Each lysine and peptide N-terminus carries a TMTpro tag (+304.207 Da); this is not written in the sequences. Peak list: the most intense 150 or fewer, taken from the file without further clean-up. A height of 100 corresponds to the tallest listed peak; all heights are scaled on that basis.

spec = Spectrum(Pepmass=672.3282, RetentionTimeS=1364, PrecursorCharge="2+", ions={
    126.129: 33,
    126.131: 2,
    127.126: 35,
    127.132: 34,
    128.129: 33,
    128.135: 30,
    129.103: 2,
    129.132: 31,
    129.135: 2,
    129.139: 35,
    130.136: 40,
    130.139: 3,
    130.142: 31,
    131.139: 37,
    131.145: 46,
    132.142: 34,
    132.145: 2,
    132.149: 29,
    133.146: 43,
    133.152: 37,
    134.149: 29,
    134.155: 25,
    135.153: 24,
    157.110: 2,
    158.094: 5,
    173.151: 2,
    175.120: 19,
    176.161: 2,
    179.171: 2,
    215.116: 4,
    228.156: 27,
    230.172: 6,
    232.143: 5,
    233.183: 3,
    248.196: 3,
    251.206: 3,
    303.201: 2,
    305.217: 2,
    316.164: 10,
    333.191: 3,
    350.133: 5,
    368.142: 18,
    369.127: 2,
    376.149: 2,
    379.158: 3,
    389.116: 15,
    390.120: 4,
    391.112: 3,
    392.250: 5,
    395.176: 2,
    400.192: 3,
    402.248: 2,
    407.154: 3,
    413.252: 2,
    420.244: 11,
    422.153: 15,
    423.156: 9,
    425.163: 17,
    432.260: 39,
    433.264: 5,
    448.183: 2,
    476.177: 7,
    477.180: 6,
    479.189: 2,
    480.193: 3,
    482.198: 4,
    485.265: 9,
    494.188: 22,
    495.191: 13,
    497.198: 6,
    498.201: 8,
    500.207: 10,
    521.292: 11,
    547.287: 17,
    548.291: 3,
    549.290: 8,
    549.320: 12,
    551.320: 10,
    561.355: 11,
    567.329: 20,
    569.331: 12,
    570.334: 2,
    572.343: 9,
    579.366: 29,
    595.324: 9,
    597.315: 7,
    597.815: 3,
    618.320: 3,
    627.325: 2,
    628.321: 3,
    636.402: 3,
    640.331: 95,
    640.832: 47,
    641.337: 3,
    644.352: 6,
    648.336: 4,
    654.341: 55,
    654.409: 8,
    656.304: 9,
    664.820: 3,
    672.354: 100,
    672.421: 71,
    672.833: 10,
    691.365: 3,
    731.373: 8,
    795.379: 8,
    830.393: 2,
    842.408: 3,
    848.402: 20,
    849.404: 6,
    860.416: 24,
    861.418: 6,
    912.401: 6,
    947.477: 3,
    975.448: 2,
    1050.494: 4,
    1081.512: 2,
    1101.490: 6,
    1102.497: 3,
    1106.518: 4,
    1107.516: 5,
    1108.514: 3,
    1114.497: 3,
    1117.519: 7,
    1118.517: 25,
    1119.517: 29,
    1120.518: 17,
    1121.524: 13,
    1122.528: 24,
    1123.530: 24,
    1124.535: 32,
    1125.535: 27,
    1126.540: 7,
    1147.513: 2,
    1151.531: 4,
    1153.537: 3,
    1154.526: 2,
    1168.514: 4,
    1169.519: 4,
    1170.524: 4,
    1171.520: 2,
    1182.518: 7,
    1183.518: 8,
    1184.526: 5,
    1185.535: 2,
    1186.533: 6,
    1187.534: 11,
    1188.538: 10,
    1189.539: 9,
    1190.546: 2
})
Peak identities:
126.129,tag reporter
126.131,tag reporter
127.126,tag reporter
127.132,tag reporter
128.129,tag reporter
128.135,tag reporter
129.132,tag reporter
129.135,tag reporter
129.139,tag reporter
130.136,tag reporter
130.139,tag reporter
130.142,tag reporter
131.139,tag reporter
131.145,tag reporter
132.142,tag reporter
132.145,tag reporter
132.149,tag reporter
133.146,tag reporter
133.152,tag reporter
134.149,tag reporter
134.155,tag reporter
135.153,tag reporter
157.110,y1-H2O
158.094,y1-NH3
175.120,y1
215.116,y2-NH3
232.143,y2
305.217,whole tag
316.164,y3-NH3
333.191,y3
392.250,a1
420.244,b1
432.260,y4
433.264,y4 isotope
521.292,a2
547.287,y5
548.291,y5 isotope
549.290,b2
640.331,precursor-CH4SO^2+
640.832,precursor-CH4SO^2+ isotope
641.337,precursor-CH4SO^2+ 2nd isotope
648.336,y6
731.373,y7-CH4SO
795.379,y7
848.402,b5-CH4SO
849.404,b5-CH4SO isotope
860.416,y8-CH4SO
861.418,y8-CH4SO isotope
912.401,b5
947.477,b6-CH4SO
1151.531,b8-H2O
Possible identities: {"DEM[Oxidation]TDVTGR": "almost certain, 99%"}
Calculated monoisotopic mass: 1342.6359 Da
Precursor mass error: +4.4 ppm
Share of listed intensity explained: 51%
Protein's organism: Mus musculus
Precursor neutral mass: 1342.642 Da

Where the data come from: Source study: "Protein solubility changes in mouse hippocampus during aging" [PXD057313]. The specimen is from Mus musculus. The sample: run type: fraction series; material: hippocampus; fraction: 10. The enzyme used for digestion was trypsin. Mass spectrometer Orbitrap Exploris 480, fragmentation HCD.